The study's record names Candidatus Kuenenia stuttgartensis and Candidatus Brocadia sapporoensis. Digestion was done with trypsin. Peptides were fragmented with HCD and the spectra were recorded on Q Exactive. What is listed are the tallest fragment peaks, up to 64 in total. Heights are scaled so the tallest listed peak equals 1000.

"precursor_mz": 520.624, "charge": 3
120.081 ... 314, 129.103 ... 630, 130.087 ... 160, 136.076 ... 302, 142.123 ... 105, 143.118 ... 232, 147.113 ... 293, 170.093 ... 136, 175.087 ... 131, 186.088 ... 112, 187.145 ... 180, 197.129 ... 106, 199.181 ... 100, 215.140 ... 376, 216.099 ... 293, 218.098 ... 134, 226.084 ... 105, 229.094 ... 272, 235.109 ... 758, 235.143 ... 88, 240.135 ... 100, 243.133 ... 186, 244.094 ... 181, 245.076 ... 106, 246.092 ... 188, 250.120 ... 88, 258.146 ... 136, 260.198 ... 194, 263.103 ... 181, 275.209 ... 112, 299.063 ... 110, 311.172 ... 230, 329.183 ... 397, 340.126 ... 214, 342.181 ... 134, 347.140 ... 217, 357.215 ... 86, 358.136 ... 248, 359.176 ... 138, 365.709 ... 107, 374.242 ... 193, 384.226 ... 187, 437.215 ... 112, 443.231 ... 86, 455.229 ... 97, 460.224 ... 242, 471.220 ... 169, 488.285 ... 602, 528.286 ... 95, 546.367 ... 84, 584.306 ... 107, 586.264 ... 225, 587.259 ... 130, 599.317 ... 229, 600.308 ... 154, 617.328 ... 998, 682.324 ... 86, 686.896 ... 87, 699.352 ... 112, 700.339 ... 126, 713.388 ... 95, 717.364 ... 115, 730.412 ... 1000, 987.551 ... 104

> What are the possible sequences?
#1 LTNMLSGILENNLK (very strong)

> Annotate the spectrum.
| m/z | ion |
|---|---|
| 129.103 | y1-H2O |
| 130.087 | y1-NH3 |
| 147.113 | y1 |
| 187.145 | a2 |
| 197.129 | b2-H2O |
| 215.140 | b2 |
| 216.099 | TN internal |
| 218.098 | NM-CO internal |
| 226.084 | EN-H2O internal |
| 229.094 | NN internal |
| 240.135 | LSG-H2O internal |
| 243.133 | LE internal |
| 244.094 | EN internal |
| 246.092 | NM internal |
| 258.146 | LSG internal |
| 260.198 | y2 |
| 311.172 | b3-H2O |
| 329.183 | b3 |
| 340.126 | ENN-H2O internal |
| 342.181 | NNL internal |
| 347.140 | TNM internal |
| 357.215 | y3-NH3 |
| 358.136 | ENN internal |
| 359.176 | NML internal |
| 365.709 | y6^2+ |
| 374.242 | y3 |
| 460.224 | b4 |
| 471.220 | LENN internal |
| 488.285 | y4 |
| 599.317 | y5-H2O |
| 617.328 | y5 |
| 699.352 | b7-H2O |
| 700.339 | b7-NH3 |
| 713.388 | y6-NH3 |
| 717.364 | b7 |
| 730.412 | y6 |
| 987.551 | y9 |